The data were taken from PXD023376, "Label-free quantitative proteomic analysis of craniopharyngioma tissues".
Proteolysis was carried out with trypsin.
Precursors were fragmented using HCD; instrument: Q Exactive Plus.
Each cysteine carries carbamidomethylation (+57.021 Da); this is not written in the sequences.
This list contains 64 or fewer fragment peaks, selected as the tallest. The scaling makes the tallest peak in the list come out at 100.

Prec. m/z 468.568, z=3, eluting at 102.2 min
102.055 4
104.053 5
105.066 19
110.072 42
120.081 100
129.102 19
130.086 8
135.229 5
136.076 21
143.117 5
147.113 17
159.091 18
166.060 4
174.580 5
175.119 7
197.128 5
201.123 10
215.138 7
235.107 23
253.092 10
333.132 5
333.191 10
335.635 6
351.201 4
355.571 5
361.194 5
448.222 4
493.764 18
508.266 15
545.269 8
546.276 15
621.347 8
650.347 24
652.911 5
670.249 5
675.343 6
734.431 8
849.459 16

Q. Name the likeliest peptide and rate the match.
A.
* SCAVHDLIFWR (prob. 0.99)

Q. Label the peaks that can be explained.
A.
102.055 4 ?
104.053 5 ?
105.066 19 ?
110.072 42 H immonium
120.081 100 F immonium
129.102 19 ?
130.086 8 ?
135.229 5 ?
136.076 21 ?
143.117 5 ?
147.113 17 ?
159.091 18 W immonium
166.060 4 ?
174.580 5 ?
175.119 7 y1
197.128 5 ?
201.123 10 ?
215.138 7 ?
235.107 23 ?
253.092 10 HD internal
333.132 5 ?
333.191 10 ?
335.635 6 b6 2+
351.201 4 ?
355.571 5 ?
361.194 5 y2
448.222 4 ?
493.764 18 y7 2+
508.266 15 y3
545.269 8 ?
546.276 15 ?
621.347 8 y4
650.347 24 ?
652.911 5 ?
670.249 5 b6
675.343 6 ?
734.431 8 y5
849.459 16 y6

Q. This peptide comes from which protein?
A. Isoform 3 of Reticulon-3 (RTN3, O95197-3), residues 45 to 55; the same sequence is also encoded elsewhere (other genes: 2).

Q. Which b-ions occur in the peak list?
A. b6.

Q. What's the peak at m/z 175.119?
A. m/z 175.119 is due to y1, that is, the last residue (R), charge 1+.

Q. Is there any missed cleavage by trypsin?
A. No, none.